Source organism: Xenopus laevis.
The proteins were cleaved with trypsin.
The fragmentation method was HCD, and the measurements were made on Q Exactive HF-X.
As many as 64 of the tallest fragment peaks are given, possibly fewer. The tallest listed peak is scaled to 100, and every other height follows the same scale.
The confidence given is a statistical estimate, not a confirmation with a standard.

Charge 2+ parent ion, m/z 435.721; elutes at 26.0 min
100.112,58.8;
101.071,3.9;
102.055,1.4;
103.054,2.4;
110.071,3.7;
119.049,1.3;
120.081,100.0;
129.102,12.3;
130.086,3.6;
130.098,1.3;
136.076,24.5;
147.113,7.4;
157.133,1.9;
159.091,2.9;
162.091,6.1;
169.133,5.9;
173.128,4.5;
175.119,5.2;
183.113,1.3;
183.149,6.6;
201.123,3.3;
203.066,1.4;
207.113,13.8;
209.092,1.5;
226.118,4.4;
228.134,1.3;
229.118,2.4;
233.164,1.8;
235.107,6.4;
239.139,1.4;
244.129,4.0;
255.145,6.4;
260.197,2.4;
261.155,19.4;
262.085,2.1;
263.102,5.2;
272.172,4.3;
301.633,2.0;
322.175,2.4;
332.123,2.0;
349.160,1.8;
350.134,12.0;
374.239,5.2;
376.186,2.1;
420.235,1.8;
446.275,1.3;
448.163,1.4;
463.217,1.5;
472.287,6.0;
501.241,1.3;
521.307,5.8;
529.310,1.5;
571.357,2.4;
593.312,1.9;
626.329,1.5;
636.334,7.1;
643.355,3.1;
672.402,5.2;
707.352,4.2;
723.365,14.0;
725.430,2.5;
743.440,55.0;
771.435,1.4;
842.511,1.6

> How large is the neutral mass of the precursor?
Result 869.427 Da; calc: (m/z − 1.00728) × 2.

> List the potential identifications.
FSDFINK
Confidence: confident, 99%
Other contenders: none found

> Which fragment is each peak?
immonium F 120.08; y1-H2O 129.10; y1-NH3 130.09; y1 147.11; internal-SD 203.07; a2 207.11; internal-IN 228.13; b2 235.11; y2-NH3 244.13; y2 261.16; internal-DF 263.10; b3-H2O 332.12; b3 350.13; y3 374.24; internal-DFI 376.19; internal-SDFI 463.22; y4 521.31; y5 636.33; y6 723.37

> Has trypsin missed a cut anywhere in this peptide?
None were missed.